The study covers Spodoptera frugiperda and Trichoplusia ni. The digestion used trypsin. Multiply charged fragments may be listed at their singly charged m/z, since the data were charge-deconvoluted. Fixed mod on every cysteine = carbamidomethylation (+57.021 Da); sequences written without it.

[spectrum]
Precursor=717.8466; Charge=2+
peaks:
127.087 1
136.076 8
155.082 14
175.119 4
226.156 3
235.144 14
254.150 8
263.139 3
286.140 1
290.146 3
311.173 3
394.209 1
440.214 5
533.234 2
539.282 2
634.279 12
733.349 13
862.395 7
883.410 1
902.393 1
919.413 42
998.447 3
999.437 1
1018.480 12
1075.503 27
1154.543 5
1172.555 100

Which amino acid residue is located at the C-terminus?
R = arginine.

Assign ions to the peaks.
175.12 → y1
290.15 → y2
533.23 → y4
634.28 → y5
733.35 → y6
862.40 → y7
919.41 → y8
1018.48 → y9
1075.50 → y10
1172.56 → y11
263.14 → b2
902.39 → y8-NH3
1154.54 → y11-H2O
235.14 → a2
127.09 → int. PG-CO
155.08 → int. PG
254.15 → int. VPG
286.14 → int. VGE
311.17 → int. PGVG
440.21 → int. PGVGE
539.28 → int. PGVGEV
136.08 → Y immonium

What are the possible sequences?
YVPGVGEVTNEDR
Estimated probability: 99%
Competing matches: none in contention

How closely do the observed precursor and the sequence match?
From the calculated m/z, 717.8466, an error of 0.0 ppm follows.

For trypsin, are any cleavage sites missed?
None.

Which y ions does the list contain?
y1, y2, y4, y5, y6, y7, y8, y9, y10 and y11.

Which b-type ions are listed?
b2.